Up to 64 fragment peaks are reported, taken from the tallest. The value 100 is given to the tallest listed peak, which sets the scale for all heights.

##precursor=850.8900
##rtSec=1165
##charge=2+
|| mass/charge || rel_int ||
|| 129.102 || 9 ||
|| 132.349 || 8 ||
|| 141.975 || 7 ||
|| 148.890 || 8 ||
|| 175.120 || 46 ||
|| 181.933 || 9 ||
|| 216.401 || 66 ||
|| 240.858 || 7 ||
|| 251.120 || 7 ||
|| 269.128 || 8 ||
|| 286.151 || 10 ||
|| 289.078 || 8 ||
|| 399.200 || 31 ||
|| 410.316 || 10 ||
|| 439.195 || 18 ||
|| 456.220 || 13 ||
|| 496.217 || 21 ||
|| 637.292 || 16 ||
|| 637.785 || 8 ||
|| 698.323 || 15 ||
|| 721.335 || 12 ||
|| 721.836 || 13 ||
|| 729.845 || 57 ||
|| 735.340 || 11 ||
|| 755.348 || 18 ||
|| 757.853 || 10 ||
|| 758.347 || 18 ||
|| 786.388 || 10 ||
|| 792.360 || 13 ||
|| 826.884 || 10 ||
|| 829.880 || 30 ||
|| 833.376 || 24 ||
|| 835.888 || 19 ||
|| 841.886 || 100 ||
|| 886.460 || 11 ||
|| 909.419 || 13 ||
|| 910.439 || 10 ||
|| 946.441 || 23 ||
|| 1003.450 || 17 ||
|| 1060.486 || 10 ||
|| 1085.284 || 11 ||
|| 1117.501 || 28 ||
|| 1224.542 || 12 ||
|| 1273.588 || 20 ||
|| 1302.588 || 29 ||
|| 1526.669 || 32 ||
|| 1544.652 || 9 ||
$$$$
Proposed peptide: (+42.01)-AERGGAGGGPGGSGGGSSQR
How sure: 99%
Mods: acetylation on the N-terminus
Error: +1.9 ppm
Explained intensity: 61%
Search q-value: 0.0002
Source protein: Phosphofurin acidic cluster sorting protein 1 (Pacs1, Q8K212)
Order not shown by the fragments: A1-E2, G5-A6, P10-G11, S13-G16, S17-Q19
Interpreted peaks: 175.120 (y1); 735.340 (y8); 792.360 (y9); 946.441 (y11); 1003.450 (y12); 1060.486 (y13); 1117.501 (y14); 1302.588 (y17); 729.845 (y18^2); 399.200 (b3); 456.220 (b4); 698.323 (b8); 755.348 (b9); 909.419 (b11); 1224.542 (b16); 1526.669 (b19); 286.151 (y2-NH3); 721.335 (y18-NH3^2); 439.195 (b4-NH3); 496.217 (b5-NH3); 841.886 (parent-H2O^2); 269.128 (internal GGGP); 721.836 (y18-NH3^2 isotope)

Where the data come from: The sample was sourced from Mus musculus. Sample conditions: strain: NRAS-mutated mouse melanoma cells; material: cultured melanoma cells; medium: HAM F-12 with 10% fetal bovine serum; extract: anti-ARAF immunoprecipitation, on-bead tryptic digest. The peptides result from digestion with trypsin. The measurements used Q Exactive HF-X as the mass spectrometer and HCD for fragmentation.